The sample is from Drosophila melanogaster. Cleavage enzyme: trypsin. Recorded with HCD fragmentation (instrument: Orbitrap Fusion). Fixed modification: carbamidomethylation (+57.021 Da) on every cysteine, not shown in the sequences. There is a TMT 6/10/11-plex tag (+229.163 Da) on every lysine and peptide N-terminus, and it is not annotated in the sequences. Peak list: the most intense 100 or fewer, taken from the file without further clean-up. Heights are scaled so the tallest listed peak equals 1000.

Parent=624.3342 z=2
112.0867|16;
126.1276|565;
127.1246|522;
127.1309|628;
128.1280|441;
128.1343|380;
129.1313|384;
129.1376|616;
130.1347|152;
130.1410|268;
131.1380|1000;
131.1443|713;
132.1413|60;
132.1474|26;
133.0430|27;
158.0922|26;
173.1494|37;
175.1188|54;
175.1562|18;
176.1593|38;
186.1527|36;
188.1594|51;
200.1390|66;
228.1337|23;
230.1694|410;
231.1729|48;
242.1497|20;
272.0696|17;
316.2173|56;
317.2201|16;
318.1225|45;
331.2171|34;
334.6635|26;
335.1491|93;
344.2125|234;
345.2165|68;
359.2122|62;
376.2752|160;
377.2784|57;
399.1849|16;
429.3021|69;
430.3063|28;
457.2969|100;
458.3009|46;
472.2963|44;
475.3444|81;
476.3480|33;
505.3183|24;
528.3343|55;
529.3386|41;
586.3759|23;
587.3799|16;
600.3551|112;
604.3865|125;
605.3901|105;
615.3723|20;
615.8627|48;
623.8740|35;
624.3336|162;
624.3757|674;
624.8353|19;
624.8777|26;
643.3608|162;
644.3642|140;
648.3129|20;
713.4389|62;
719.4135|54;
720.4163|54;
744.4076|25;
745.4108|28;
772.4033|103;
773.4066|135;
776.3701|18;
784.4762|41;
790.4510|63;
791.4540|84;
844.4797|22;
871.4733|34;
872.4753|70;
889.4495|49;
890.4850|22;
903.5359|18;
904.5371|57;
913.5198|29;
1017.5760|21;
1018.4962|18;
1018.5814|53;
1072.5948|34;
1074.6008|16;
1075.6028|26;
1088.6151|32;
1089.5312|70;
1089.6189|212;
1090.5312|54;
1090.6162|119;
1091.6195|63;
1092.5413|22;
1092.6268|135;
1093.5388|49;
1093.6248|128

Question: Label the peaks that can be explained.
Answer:
| m/z | ion |
|---|---|
| 112.09 | Imm-R-17 |
| 126.13 | reporter |
| 127.12 | reporter |
| 127.13 | reporter |
| 128.13 | reporter |
| 128.13 | reporter |
| 129.13 | reporter |
| 129.14 | reporter |
| 130.13 | reporter |
| 130.14 | reporter |
| 131.14 | reporter |
| 131.14 | reporter |
| 132.14 | reporter 13C |
| 132.15 | reporter 13C |
| 133.04 | Imm-C(cam) |
| 158.09 | y1-17 |
| 175.12 | y1 |
| 230.17 | whole tag |
| 231.17 | whole tag 13C |
| 318.12 | y2-17 |
| 331.22 | a1 |
| 335.15 | y2 |
| 359.21 | b1 |
| 472.30 | b2 |
| 600.36 | b3 |
| 624.33 | precursor(2+) |
| 624.84 | precursor(2+) 13C |
| 648.31 | y5 |
| 713.44 | b4 |
| 776.37 | y6 |
| 784.48 | b5 |
| 889.45 | y7 |
| 913.52 | b6 |

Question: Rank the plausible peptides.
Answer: ELQLAECR, 99%

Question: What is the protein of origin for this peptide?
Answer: non-specific serine/threonine protein kinase (sti, M9PI41), residues 752 to 759.

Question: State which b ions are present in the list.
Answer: b1, b2, b3, b4, b5 and b6.